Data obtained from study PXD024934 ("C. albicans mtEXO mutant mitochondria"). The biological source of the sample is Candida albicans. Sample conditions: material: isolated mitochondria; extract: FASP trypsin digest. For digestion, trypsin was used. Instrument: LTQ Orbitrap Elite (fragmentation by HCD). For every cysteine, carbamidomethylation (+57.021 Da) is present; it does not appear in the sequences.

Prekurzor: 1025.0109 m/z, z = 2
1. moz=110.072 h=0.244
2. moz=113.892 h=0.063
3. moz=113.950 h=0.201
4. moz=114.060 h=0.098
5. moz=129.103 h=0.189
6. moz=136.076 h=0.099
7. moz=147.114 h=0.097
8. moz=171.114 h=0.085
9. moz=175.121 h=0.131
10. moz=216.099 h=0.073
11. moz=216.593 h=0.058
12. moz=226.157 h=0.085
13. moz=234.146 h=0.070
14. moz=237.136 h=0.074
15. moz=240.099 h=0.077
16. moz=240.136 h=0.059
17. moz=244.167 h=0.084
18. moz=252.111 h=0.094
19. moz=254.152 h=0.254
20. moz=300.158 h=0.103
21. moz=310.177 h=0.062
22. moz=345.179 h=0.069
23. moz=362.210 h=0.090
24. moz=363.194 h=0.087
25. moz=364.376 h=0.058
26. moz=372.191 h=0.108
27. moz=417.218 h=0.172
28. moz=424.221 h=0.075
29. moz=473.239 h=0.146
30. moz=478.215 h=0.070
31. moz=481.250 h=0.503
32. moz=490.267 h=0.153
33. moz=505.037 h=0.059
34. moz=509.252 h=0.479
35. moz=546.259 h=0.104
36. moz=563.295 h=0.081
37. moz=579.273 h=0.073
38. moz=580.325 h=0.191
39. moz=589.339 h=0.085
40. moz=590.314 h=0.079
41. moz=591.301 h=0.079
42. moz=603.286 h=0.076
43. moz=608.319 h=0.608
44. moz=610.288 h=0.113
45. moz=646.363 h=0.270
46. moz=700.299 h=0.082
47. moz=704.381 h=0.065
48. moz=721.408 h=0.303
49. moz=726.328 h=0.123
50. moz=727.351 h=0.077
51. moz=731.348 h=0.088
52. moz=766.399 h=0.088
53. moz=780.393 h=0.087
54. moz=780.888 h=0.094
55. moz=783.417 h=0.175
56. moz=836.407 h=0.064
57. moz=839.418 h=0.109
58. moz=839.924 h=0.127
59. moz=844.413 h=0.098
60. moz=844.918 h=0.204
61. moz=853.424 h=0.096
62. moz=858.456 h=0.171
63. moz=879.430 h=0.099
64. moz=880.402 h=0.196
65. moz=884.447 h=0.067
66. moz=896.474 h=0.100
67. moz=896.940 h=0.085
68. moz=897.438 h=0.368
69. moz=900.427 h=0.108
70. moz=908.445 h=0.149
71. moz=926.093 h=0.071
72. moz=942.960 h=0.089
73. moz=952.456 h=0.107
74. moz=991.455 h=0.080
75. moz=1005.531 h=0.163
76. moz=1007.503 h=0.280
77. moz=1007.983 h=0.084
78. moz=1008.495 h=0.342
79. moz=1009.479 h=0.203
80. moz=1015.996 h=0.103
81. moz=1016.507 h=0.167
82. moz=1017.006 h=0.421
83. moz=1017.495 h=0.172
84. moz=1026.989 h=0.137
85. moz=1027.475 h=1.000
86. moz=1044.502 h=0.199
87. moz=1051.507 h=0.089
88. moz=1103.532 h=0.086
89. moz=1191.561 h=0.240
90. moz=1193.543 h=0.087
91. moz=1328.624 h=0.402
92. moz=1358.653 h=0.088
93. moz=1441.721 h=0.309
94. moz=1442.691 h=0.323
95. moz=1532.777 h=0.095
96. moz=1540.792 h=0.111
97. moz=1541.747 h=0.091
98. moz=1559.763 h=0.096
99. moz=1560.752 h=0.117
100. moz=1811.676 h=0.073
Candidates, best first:
  GSINHVIHFCTHGVQQSK: confident
Mods: only the fixed ones | Formula: C88H137N29O26S | Precursor mass error: +3.0 ppm | Matched intensity: 53% | Bond coverage: 14 of 17 | Precursor neutral mass: 2048.007 Da
Assignments:
mz,ion
110.072,imm H
129.103,y1-H2O
147.114,y1
216.099,internal-QS
234.146,y2
237.136,internal-HV
240.136,b3-H2O
252.111,internal-NH
345.179,y3-NH3
362.210,y3
372.191,b4
473.239,y4-NH3
490.267,y4
509.252,b5
580.325,a6
589.339,y5
590.314,b6-H2O
591.301,b6-NH3
608.319,b6
646.363,y6
704.381,b7-NH3
721.408,b7
766.399,y7-NH3
780.393,b14²⁺
780.888,b14²⁺ 13C
783.417,y7
839.418,y14²⁺
839.924,y14²⁺ 13C
844.413,b15²⁺
858.456,b8
884.447,y8
908.445,b16²⁺
942.960,b17-H2O²⁺
1005.531,b9
1015.996,precursor-H2O²⁺
1016.507,precursor-NH3²⁺
1027.475,y9-NH3
1044.502,y9
1191.561,y10
1328.624,y11
1441.721,y12
1442.691,b13-H2O
1540.792,y13
1541.747,b14-H2O
1559.763,b14